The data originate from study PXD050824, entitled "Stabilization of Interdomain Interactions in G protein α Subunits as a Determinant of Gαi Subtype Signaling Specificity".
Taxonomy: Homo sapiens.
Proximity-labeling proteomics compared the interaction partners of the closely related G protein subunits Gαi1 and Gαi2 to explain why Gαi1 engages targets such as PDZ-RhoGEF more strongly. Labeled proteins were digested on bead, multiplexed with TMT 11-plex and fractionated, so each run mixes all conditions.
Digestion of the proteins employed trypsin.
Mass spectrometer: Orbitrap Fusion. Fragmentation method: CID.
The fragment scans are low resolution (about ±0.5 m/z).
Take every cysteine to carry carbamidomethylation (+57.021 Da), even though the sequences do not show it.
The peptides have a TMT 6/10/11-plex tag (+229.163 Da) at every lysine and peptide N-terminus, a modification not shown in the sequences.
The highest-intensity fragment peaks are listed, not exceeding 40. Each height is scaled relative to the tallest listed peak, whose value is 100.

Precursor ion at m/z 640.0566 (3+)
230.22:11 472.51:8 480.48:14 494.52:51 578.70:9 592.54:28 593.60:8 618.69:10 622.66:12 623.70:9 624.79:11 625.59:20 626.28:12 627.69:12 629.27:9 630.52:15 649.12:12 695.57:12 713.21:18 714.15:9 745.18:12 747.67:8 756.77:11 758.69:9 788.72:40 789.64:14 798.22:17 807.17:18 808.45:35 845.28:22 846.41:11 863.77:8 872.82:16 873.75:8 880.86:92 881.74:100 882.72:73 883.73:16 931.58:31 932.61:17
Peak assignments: 494.52 -> y4, 622.66 -> y5, 931.58 -> y8, 695.57 -> y10++, 745.18 -> y11++, 788.72 -> y12++, 630.52 -> b4, 592.54 -> b7++, 649.12 -> b8++, 713.21 -> b9++, 756.77 -> b10++, 807.17 -> b11++, 872.82 -> b12++, 747.67 -> b10-H2O++, 798.22 -> b11-H2O++, 863.77 -> b12-H2O++, 932.61 -> y8 isotope
Plausible peptides:
- LSVTKPVLQSTMR (very high, 99%)
Monoisotopic mass: 1917.1487 Da
Precursor error: -0.4 ppm
Matched intensity: 38%
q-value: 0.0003
Protein match: Cyclic AMP-dependent transcription factor ATF-6 alpha (ATF6, P18850)
Protein positions: 286-298
Organism: Homo sapiens
Observed mass: 1917.148 Da